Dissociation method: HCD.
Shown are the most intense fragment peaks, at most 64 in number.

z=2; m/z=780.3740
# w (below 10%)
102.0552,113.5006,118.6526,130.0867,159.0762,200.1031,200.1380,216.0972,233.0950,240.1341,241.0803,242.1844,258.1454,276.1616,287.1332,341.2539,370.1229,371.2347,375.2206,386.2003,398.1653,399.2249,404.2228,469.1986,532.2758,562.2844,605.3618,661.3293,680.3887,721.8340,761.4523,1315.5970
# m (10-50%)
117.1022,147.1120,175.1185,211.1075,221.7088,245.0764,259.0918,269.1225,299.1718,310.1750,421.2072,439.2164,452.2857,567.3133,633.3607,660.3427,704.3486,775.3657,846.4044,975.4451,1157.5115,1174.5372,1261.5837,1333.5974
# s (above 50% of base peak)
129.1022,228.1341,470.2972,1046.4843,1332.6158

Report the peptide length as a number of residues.
Residue count: 14.

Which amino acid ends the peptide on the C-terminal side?
Arginine, i.e. R.

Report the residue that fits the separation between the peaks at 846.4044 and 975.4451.
Gap of 129.0407 observed, consistent with residue mass 129.0426 for glutamate (E).

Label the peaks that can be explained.
102.0552 is imm E; 159.0762 is int(AS); 175.1185 is y1; 200.1031 is int(QA); 200.1380 is a2; 211.1075 is b2-NH3; 216.0972 is int(SQ); 228.1341 is b2; 269.1225 is int(QAS-H2O); 276.1616 is y2; 287.1332 is int(QAS); 299.1718 is b3; 386.2003 is b4; 404.2228 is y3; 532.2758 is y4; 660.3427 is y5; 721.8340 is y13-H2O²⁺; 775.3657 is y6; 846.4044 is y7; 975.4451 is y8; 1046.4843 is y9; 1157.5115 is y10-NH3; 1174.5372 is y10; 1261.5837 is y11; 1315.5970 is y12-NH3; 1332.6158 is y12

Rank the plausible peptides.
VQASQAEADQQQTR
ID confidence: 0.99